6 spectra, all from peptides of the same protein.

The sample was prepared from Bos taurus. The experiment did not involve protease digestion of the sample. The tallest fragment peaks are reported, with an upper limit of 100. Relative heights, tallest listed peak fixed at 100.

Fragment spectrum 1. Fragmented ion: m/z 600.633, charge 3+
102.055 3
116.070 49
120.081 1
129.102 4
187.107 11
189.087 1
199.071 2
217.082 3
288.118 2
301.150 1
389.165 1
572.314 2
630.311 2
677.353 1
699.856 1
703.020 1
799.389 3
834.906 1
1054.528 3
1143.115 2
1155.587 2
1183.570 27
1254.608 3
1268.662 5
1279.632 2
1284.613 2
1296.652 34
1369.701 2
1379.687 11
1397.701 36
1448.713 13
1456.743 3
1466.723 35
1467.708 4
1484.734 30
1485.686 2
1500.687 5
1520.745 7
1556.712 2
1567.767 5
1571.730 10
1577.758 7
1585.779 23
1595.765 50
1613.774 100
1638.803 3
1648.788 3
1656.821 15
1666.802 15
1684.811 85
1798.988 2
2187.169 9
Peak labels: 102.055 is Imm-E; 116.070 is y1; 120.081 is Imm-F; 187.107 is y2; 189.087 is internal TS; 199.071 is internal SE-H2O; 217.082 is internal SE; 288.118 is internal SEA; 301.150 is b3; 389.165 is internal TSEA; 1054.528 is b9; 1183.570 is b10; 1268.662 is a11; 1279.632 is b11-NH3; 1296.652 is b11; 1369.701 is a12; 1379.687 is b12-H2O; 1397.701 is b12; 1456.743 is a13; 1466.723 is b13-H2O; 1467.708 is b13-NH3; 1484.734 is b13; 1585.779 is a14; 1595.765 is b14-H2O; 1613.774 is b14; 1656.821 is a15; 1666.802 is b15-H2O; 1684.811 is b15
Peptide call: KGDSSIRYFEITSEAP
P(correct): 0.99

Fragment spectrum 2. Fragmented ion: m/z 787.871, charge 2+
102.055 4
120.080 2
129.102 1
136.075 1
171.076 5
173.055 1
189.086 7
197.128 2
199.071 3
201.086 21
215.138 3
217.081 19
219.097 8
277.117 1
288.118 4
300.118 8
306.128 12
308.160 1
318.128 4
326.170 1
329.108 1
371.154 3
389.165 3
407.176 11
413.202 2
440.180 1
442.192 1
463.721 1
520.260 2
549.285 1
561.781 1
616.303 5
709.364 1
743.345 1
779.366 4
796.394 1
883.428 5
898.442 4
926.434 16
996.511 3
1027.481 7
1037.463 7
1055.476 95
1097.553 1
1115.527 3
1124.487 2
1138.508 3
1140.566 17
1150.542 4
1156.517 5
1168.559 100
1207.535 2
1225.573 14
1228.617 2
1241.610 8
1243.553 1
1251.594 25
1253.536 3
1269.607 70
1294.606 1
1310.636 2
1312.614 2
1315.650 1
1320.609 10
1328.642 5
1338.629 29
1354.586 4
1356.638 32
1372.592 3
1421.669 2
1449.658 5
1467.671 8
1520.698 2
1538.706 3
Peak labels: 102.055 is Imm-E; 120.080 is Imm-F; 136.075 is Imm-Y; 171.076 is internal TS-H2O; 173.055 is b2; 189.086 is internal TS; 197.128 is internal IT-H2O; 199.071 is internal SE-H2O; 201.086 is y2-H2O; 215.138 is internal IT; 217.081 is internal SE; 219.097 is y2; 277.117 is internal FE; 288.118 is y3-H2O; 300.118 is internal TSE-H2O; 306.128 is y3; 318.128 is internal TSE; 329.108 is b4-H2O; 389.165 is y4-H2O; 407.176 is y4; 440.180 is internal YFE; 442.192 is b5-H2O; 463.721 is b8 2+; 520.260 is y5; 616.303 is b6; 743.345 is b13 2+; 779.366 is b7; 898.442 is a8; 926.434 is b8; 1027.481 is a9; 1037.463 is b9-H2O; 1055.476 is b9; 1115.527 is y9; 1140.566 is a10; 1150.542 is b10-H2O; 1168.559 is b10; 1228.617 is y10; 1241.610 is a11; 1251.594 is b11-H2O; 1269.607 is b11; 1315.650 is y11; 1328.642 is a12; 1338.629 is b12-H2O; 1356.638 is b12; 1467.671 is b13-H2O
Peptide call: GDSSIRYFEITSEA
P(correct): 0.99

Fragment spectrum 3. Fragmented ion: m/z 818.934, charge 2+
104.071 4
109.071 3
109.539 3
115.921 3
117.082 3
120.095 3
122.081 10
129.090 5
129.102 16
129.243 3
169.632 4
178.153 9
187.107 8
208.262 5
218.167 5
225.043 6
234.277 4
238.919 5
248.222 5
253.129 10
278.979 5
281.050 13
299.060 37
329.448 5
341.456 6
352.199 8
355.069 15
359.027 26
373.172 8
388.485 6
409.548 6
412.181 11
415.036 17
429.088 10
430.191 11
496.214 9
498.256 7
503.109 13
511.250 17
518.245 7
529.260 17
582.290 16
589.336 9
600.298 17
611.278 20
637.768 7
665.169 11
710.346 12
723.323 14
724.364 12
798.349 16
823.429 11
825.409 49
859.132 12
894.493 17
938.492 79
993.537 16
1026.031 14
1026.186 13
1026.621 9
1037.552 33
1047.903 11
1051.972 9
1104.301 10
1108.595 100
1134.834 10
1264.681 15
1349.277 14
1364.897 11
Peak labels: 187.107 is a2; 253.129 is y2; 352.199 is y3; 373.172 is b4; 412.181 is b5-H2O; 430.191 is b5; 511.250 is b6-H2O; 529.260 is b6; 582.290 is b7-H2O; 600.298 is b7; 611.278 is y6; 724.364 is y7; 825.409 is y8; 938.492 is y9; 1037.552 is y10; 1108.595 is y11; 1264.681 is y13
Peptide call: DVGTGVAVLTLGSDVHP
P(correct): 0.99

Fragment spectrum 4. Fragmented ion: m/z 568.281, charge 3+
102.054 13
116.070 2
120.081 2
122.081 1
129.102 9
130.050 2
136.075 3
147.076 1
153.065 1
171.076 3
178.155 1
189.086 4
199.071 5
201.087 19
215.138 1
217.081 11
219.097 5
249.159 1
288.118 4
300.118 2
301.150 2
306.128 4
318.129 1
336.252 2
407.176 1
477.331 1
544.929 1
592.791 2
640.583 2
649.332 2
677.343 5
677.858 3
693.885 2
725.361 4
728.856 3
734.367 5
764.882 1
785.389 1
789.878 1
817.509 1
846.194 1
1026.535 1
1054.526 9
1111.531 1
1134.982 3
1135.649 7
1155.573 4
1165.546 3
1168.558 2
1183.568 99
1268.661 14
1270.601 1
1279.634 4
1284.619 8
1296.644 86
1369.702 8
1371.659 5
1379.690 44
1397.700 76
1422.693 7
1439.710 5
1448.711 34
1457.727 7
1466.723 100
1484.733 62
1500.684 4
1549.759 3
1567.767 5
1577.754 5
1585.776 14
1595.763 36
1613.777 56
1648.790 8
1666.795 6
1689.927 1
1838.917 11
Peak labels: 102.054 is Imm-E; 120.081 is Imm-F; 136.075 is Imm-Y; 171.076 is internal TS-H2O; 189.086 is internal TS; 199.071 is internal SE-H2O; 201.087 is y2-H2O; 215.138 is internal IT; 217.081 is internal SE; 219.097 is y2; 288.118 is y3-H2O; 300.118 is internal TSE-H2O; 301.150 is b3; 306.128 is y3; 318.129 is internal TSE; 407.176 is y4; 1026.535 is a9; 1054.526 is b9; 1155.573 is a10; 1183.568 is b10; 1268.661 is a11; 1279.634 is b11-NH3; 1296.644 is b11; 1369.702 is a12; 1379.690 is b12-H2O; 1397.700 is b12; 1466.723 is b13-H2O; 1484.733 is b13; 1500.684 is y13-NH3; 1585.776 is a14; 1595.763 is b14-H2O; 1613.777 is b14
Peptide call: KGDSSIRYFEITSEA
P(correct): 0.99

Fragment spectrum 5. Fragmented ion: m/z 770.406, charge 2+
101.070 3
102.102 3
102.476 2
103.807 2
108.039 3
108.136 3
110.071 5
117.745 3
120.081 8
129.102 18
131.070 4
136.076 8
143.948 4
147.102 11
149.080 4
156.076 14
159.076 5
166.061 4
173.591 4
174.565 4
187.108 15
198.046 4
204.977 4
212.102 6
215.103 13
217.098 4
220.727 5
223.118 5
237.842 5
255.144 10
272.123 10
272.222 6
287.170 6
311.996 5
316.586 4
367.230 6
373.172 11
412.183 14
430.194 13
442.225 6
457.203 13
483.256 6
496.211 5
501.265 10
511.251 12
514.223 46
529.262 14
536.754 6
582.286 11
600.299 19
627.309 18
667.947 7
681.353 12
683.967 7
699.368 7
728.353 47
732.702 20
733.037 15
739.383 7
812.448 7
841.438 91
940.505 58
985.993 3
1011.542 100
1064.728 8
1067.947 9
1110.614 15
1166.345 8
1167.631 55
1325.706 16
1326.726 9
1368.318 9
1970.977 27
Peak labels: 110.071 is Imm-H; 156.076 is y1; 159.076 is internal GT; 187.108 is a2; 215.103 is b2; 255.144 is y2; 272.123 is b3; 373.172 is b4; 412.183 is b5-H2O; 430.194 is b5; 457.203 is y4; 496.211 is y5-H2O; 501.265 is a6; 511.251 is b6-H2O; 514.223 is y5; 529.262 is b6; 582.286 is b7-H2O; 600.299 is b7; 627.309 is y6; 681.353 is b8-H2O; 699.368 is b8; 728.353 is y7; 812.448 is b9; 841.438 is y8; 940.505 is y9; 1011.542 is y10; 1110.614 is y11; 1167.631 is y12; 1325.706 is y14
Peptide call: DVGTGVAVLTLGSDVH
P(correct): 0.99

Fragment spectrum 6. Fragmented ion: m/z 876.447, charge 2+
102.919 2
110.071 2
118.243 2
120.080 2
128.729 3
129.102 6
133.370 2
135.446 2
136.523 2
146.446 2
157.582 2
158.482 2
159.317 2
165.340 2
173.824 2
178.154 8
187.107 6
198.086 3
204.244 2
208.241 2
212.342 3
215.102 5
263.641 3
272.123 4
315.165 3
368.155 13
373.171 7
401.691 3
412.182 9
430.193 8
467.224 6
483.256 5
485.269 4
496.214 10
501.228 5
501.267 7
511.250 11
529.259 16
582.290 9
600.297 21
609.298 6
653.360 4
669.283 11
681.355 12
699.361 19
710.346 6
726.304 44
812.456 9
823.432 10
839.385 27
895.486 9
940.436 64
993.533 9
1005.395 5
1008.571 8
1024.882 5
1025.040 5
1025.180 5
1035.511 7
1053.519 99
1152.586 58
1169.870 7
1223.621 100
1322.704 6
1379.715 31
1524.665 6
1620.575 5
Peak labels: 110.071 is Imm-H; 187.107 is a2; 215.102 is b2; 272.123 is b3; 315.165 is internal VGTG; 368.155 is y3; 373.171 is b4; 412.182 is b5-H2O; 430.193 is b5; 467.224 is y4; 501.267 is a6; 511.250 is b6-H2O; 529.259 is b6; 582.290 is b7-H2O; 600.297 is b7; 669.283 is y6; 681.355 is b8-H2O; 699.361 is b8; 726.304 is y7; 812.456 is b9; 839.385 is y8; 895.486 is b10-H2O; 940.436 is y9; 1008.571 is b11-H2O; 1035.511 is y10-H2O; 1053.519 is y10; 1152.586 is y11; 1223.621 is y12; 1322.704 is y13; 1379.715 is y14
Peptide call: DVGTGVAVLTLGSDVHPD
P(correct): 0.99

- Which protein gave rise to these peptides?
  Coronin-1A (CORO1A, Q92176).

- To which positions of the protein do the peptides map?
  DVGTGVAVLTLGSDVH (160-175), DVGTGVAVLTLGSDVHP (160-176), DVGTGVAVLTLGSDVHPD (160-177), KGDSSIRYFEITSEA (287-301), KGDSSIRYFEITSEAP (287-302), GDSSIRYFEITSEA (288-301).

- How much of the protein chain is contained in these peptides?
  Of 461 residues, they cover 34 (7%).